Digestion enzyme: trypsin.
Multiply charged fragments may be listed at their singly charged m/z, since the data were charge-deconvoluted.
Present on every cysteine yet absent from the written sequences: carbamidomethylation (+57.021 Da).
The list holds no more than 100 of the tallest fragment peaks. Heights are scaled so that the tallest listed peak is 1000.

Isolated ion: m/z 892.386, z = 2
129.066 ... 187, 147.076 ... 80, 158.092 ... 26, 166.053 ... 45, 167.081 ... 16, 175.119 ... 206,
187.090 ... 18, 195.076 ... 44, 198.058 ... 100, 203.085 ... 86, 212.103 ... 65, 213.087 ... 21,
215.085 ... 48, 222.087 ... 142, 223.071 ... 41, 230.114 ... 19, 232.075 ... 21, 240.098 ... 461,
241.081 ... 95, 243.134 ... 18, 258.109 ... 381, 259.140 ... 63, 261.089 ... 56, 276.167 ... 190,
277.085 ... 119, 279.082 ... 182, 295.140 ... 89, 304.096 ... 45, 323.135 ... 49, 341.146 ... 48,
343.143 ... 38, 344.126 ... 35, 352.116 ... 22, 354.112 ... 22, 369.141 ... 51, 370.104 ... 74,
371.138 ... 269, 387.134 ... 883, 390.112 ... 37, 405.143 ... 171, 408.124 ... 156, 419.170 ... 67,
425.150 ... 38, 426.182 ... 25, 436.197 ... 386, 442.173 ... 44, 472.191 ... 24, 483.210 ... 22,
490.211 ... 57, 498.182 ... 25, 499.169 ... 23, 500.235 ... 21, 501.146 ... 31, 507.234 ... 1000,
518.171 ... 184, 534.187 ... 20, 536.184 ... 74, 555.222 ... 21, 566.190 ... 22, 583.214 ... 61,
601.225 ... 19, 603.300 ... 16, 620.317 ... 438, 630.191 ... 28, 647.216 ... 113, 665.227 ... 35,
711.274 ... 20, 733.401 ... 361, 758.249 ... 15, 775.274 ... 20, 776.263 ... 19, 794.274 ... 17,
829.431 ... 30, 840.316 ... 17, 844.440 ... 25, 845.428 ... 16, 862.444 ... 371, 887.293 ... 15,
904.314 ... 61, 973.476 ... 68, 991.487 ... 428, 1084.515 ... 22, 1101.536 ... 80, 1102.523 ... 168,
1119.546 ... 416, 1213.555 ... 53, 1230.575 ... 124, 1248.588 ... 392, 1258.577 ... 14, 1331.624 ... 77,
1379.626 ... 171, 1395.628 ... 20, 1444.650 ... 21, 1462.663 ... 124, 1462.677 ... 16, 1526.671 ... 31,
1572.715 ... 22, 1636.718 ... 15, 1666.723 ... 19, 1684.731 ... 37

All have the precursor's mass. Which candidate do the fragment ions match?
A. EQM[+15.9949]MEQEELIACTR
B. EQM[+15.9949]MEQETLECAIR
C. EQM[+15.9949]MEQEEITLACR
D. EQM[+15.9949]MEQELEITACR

Final answer: A, EQM[+15.9949]MEQEELIACTR. Matched b and y ions: 16 for A, 11 for B, 13 for C and 13 for D.

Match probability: 99%
Labelled peaks: {"y1": 175.119, "y2": 276.167, "y3": 436.197, "y4": 507.234, "y5": 620.317, "y6": 733.401, "y7": 862.444, "y8": 991.487, "y9": 1119.546, "y10": 1248.588, "y11": 1379.626, "y12": 1526.671, "b2": 258.109, "b3": 405.143, "b4": 536.184, "b5": 665.227, "y1-NH3": 158.092, "y2-NH3": 259.140, "y3-NH3": 419.170, "y4-NH3": 490.211, "y7-H2O": 844.440, "y8-H2O": 973.476, "y9-H2O": 1101.536, "y9-NH3": 1102.523, "y10-H2O": 1230.575, "y12-CH4SO": 1462.663, "y13-H2O": 1636.718, "b2-H2O": 240.098, "b2-NH3": 241.081, "b3-CH4SO": 341.146, "b3-H2O": 387.134, "b4-H2O": 518.171, "b5-CH4SO": 601.225, "b5-H2O": 647.216, "b6-H2O": 775.274, "b6-NH3": 776.263, "b7-H2O": 904.314, "a2": 230.114, "int(AC)": 232.075, "int(EL)": 243.134, "int(ME)": 261.089, "int(M[+15.9949]M)": 279.082, "int(M[+15.9949]ME-H2O)": 390.112, "int(M[+15.9949]ME)": 408.124, "int(QEEL)": 500.235}